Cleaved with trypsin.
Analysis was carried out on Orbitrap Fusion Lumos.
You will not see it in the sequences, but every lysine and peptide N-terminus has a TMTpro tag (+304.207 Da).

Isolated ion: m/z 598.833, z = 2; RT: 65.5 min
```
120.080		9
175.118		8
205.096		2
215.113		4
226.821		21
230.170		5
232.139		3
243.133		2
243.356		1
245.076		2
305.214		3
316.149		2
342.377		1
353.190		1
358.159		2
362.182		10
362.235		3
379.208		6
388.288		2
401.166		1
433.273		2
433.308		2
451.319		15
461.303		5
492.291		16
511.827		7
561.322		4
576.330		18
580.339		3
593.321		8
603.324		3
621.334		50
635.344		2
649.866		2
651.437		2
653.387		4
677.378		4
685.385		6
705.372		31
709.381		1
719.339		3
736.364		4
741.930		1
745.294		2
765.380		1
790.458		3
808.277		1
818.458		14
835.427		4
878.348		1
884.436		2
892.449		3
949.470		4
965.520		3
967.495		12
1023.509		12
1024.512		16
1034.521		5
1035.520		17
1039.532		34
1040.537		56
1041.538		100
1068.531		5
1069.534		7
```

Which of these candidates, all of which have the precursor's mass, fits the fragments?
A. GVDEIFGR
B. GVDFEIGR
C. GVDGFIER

GVDEIFGR, labeled A. b and y ion matches: 13 for A, 9 for B and 7 for C.

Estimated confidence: 99%
Fragment assignments: [(621.334, "y5"), (705.372, "b4"), (576.330, "b3"), (492.291, "y4"), (818.458, "b5"), (362.182, "y3-17"), (120.080, "F immonium"), (175.118, "y1"), (379.208, "y3"), (461.303, "b2"), (677.378, "a4"), (215.113, "y2-17"), (835.427, "y7"), (736.364, "y6"), (232.139, "y2"), (305.214, "whole tag"), (965.520, "b6"), (719.339, "y6-17"), (603.324, "y5-18"), (362.235, "b1"), (790.458, "a5"), (433.308, "a2"), (358.159, "internal DEI")]